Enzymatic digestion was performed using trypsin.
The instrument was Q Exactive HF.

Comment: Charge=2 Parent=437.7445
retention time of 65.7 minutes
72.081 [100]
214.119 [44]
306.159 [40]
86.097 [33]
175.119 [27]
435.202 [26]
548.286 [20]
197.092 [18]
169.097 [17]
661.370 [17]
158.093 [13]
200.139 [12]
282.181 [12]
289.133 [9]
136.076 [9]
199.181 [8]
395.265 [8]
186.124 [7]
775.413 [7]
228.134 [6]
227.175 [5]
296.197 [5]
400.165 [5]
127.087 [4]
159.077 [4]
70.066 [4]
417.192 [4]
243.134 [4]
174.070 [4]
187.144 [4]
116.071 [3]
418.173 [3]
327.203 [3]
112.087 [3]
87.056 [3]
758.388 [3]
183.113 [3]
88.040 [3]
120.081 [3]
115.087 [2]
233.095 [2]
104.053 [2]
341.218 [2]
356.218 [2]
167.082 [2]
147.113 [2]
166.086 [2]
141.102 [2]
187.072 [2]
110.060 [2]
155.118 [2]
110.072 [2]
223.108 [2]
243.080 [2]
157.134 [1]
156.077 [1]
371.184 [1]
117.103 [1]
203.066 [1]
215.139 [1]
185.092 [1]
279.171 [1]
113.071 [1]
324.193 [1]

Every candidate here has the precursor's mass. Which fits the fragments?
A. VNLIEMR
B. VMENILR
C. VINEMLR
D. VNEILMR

Choice A, VNLIEMR. Counting the matched b and y ions gives 8 for A, 2 for B, 4 for C and 5 for D.

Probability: 99%
Assignments:
175.12  y1
306.16  y2
435.20  y3
548.29  y4
661.37  y5
775.41  y6
214.12  b2
327.20  b3
158.09  y1-NH3
289.13  y2-NH3
417.19  y3-H2O
418.17  y3-NH3
758.39  y6-NH3
197.09  b2-NH3
186.12  a2
199.18  internal LI-CO
200.14  internal NL-CO
215.14  internal IE-CO
227.18  internal LI
228.13  internal NL
243.13  internal IE
341.22  internal NLI
356.22  internal LIE
72.08  Imm-V
86.10  Imm-L/I
87.06  Imm-N
104.05  Imm-M
112.09  Imm-R-NH3